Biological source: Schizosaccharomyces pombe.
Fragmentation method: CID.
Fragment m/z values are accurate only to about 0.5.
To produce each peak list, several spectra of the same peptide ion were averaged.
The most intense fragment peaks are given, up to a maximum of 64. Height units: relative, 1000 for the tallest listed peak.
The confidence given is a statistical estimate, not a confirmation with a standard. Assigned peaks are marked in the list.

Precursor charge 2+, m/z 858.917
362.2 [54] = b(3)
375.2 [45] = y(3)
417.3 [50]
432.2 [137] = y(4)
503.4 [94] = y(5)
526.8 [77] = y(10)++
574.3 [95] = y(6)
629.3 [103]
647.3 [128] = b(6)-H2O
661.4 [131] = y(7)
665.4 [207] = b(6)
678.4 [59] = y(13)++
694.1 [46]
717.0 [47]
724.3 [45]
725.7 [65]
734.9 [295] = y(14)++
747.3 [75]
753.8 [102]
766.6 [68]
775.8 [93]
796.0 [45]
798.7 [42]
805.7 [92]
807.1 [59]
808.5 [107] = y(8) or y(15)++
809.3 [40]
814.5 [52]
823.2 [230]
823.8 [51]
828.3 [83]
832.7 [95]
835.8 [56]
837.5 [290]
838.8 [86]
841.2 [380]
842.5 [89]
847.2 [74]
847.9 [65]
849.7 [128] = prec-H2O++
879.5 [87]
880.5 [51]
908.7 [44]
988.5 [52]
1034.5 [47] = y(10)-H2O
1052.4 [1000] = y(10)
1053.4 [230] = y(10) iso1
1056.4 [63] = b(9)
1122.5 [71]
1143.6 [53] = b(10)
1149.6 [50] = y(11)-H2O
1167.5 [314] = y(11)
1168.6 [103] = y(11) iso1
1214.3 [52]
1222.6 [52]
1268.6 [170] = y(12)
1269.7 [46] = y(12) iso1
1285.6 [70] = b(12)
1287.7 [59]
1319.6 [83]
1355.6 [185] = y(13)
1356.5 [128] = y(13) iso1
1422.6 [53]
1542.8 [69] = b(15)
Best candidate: TFLSTDPM[+15.9949]FSAAGSIR
Match probability: 0.99
Formula: C75H117N19O25S; Monoisotopic mass: 1715.8189 Da; Explained intensity: 57%; Source protein: Uncharacterized protein C622.14 (SPCC622.14, O94601); Location: 80-95; Protein's organism: Schizosaccharomyces pombe